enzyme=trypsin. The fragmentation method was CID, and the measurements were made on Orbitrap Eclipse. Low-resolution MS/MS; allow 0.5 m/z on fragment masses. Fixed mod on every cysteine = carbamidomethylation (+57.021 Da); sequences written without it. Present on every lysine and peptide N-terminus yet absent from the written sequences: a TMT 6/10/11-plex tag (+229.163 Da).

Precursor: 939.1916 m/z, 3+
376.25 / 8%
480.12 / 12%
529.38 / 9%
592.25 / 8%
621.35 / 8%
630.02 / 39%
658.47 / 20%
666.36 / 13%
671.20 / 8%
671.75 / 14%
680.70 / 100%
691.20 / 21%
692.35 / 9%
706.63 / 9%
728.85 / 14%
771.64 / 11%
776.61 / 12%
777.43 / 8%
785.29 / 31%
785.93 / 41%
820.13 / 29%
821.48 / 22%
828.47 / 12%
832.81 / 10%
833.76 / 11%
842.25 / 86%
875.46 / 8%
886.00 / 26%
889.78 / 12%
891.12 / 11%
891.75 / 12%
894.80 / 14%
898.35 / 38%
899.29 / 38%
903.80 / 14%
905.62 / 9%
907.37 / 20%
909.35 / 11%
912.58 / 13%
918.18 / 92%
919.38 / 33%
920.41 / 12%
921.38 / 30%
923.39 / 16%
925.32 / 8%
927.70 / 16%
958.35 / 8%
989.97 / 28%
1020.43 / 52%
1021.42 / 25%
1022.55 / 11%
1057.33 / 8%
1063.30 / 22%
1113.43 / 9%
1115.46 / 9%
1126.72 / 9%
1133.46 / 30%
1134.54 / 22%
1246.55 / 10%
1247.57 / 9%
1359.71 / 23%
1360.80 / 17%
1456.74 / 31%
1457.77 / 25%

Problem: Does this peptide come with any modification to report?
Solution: No modifications to list.

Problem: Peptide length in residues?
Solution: Residue count: 20.

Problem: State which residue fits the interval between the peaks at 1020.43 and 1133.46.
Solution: A gap of 113.03 fits leucine or isoleucine (L/I), residue mass 113.08.

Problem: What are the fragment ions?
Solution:
- b_5^2, 529.38
- y_4, 592.25
- b_7^2, 630.02
- y_11-H2O^2, 671.20
- y_11^2 or b_8^2, 680.70
- y_5, 691.20
- y_5 13C, 692.35
- y_12^2 or b_9^2, 728.85
- b_10-H2O^2, 776.61
- b_10^2, 785.93
- b_11^2, 842.25
- b_12^2, 898.35
- y_7, 919.38
- y_7 13C, 920.41
- y_8, 1020.43
- y_8 13C, 1021.42
- b_15^2, 1063.30
- y_9-H2O or y_19^2, 1115.46
- y_9, 1133.46
- y_9 13C, 1134.54
- y_10, 1246.55
- y_10 13C, 1247.57
- b_8 or y_11, 1359.71
- y_12 or b_9, 1456.74

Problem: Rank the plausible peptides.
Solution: KIEEVSNTPLLLTVEVQECR
Certainty: very strong